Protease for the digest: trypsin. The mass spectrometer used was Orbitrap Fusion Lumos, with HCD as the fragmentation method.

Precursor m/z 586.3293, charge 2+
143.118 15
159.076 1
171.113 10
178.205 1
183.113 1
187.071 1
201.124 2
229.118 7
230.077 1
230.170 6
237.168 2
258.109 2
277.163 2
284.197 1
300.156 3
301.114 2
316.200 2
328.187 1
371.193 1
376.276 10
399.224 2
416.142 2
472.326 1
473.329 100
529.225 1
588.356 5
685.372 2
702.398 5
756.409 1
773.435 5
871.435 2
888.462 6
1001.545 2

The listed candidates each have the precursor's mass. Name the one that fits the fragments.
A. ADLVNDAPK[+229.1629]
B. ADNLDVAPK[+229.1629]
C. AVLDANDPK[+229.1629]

AVLDANDPK[+229.1629], choice C. The number of matched b and y ions is 6 for A, 5 for B and 10 for C.

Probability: 0.99
Interpreted peaks: [(376.276, "y1"), (473.329, "y2"), (588.356, "y3"), (702.398, "y4"), (773.435, "y5"), (888.462, "y6"), (1001.545, "y7"), (171.113, "b2"), (284.197, "b3"), (399.224, "b4"), (685.372, "y4-NH3"), (756.409, "y5-NH3"), (871.435, "y6-NH3"), (143.118, "a2"), (159.076, "internal DA-CO"), (187.071, "internal DA"), (201.124, "internal LD-CO"), (229.118, "internal LD"), (230.077, "internal ND"), (300.156, "internal LDA"), (301.114, "internal DAN"), (328.187, "internal VLD"), (416.142, "internal DAND"), (230.170, "cleaved tag")]